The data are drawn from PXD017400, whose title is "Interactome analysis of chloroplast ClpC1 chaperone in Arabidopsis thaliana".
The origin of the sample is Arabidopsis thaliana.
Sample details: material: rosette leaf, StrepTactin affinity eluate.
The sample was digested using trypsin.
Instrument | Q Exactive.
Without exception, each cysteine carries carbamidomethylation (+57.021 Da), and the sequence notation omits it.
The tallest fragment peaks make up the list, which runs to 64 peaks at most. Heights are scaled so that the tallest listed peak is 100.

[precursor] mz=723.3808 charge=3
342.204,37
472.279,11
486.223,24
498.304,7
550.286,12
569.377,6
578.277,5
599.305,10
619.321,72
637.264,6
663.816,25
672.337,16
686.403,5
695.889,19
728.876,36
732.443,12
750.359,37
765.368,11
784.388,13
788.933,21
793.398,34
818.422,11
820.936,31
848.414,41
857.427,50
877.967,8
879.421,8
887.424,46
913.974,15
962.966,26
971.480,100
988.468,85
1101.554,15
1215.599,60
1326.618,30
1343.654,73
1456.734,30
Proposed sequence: LIDLQEIQNITHMPFAER
Reliability: very strong
Modifications: none
Molecular formula: C96H154N26O29S
Error: +5.1 ppm
Share of listed intensity explained: 83%
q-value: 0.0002
Stretches of unproven order: P14-R18
Peak labels:
- 342.20: b3
- 486.22: y8-NH3++
- 599.31: y10-H2O++
- 619.32: y5
- 663.82: y11-NH3++
- 672.34: y11++
- 728.88: y12++
- 750.36: y6
- 784.39: y13-H2O++
- 793.40: y13++
- 848.41: y14-H2O++
- 857.43: y14++
- 887.42: y7
- 913.97: y15++
- 962.97: y16-NH3++
- 971.48: y16++
- 988.47: y8
- 1101.55: y9
- 1215.60: y10
- 1326.62: y11-NH3
- 1343.65: y11
- 1456.73: y12